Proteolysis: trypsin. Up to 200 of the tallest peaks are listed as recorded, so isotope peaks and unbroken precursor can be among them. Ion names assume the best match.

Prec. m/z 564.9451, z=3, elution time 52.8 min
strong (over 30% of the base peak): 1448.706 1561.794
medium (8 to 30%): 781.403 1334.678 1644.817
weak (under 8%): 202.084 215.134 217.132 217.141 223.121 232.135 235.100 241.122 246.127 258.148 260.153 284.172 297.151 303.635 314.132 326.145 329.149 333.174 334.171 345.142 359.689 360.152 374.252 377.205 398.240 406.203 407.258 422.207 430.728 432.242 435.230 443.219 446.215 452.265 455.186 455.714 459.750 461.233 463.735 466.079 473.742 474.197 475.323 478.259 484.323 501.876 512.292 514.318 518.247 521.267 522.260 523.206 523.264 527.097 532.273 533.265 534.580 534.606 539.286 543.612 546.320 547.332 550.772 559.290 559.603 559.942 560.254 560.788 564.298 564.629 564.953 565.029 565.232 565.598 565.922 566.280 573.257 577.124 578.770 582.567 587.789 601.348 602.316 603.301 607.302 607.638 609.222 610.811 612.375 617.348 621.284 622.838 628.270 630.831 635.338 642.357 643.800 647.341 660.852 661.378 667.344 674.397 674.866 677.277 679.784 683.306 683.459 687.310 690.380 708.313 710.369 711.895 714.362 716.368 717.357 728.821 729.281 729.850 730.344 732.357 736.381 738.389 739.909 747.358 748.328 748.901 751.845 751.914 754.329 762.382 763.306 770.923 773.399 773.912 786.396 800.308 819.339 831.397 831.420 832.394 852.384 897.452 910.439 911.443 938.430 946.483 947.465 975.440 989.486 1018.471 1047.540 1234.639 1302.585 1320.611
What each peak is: 1448.706 y12, 1561.794 y13, 781.403 y13²⁺, 333.174 y3, 667.344 y11²⁺, 432.242 y4, 560.788 y9²⁺, 747.358 y6, 730.344 y6-NH3, 521.267 y13³⁺, 946.483 b8, 473.742 b8²⁺, 360.152 b3, 455.714 y7²⁺
Possible identities:
* MIDGRPLYEWVGEK | high, 99%
Chemical formula: C77H117N19O22S
Precursor error: -12.2 ppm
Backbone bonds with an ion: 8 of 13
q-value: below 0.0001
Measured neutral mass: 1691.813 Da
Order taken from the database: G4-R5, P6-L7, E9-W10, G12-K14